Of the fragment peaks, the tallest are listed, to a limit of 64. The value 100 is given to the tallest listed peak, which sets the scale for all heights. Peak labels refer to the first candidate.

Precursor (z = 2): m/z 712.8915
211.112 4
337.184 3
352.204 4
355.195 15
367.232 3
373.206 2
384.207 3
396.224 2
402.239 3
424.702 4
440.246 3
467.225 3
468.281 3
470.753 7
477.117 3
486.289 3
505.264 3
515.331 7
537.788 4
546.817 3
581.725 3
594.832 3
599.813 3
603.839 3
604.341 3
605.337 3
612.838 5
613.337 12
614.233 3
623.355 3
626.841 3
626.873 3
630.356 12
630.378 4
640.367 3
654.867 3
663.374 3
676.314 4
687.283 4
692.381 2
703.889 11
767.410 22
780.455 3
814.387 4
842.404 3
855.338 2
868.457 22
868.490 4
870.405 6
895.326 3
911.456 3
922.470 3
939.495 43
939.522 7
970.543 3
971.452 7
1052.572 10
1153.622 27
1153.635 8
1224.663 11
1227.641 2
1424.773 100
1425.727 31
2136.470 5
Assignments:
402.239 y4
515.331 y5
630.356 y6
767.410 y7
384.207 y7++
868.457 y8
939.495 y9
1052.572 y10
1153.635 y11
1224.663 y12
612.838 y12++
373.206 b4
486.289 b5
613.337 y6-NH3
922.470 y9-NH3
603.839 y12-H2O++
355.195 b4-H2O
468.281 b5-H2O
640.367 b7-H2O
703.889 p-H2O++
1424.773 p
467.225 int THDL
604.341 y12-H2O++ M+1
Plausible peptides:
  TVATIATHDLGAVR | 0.99
Modifications: none
Formula: C61H105N19O20
Precursor error: -6.9 ppm
Cleavages seen: 9 of 13
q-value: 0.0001
Source protein: Leucine rich repeat containing 47 (LRRC47, A0AAA9TA93)
Protein positions: 441-454
Organism: Bos taurus

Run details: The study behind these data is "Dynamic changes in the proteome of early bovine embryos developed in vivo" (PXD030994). This one is from Bos taurus. The sample: strain: Holstein (donor dams); material: pooled embryos; setting: developed in vivo; time: blastocyst. Proteins were subjected to digestion with trypsin. MS instrument: timsTOF Pro.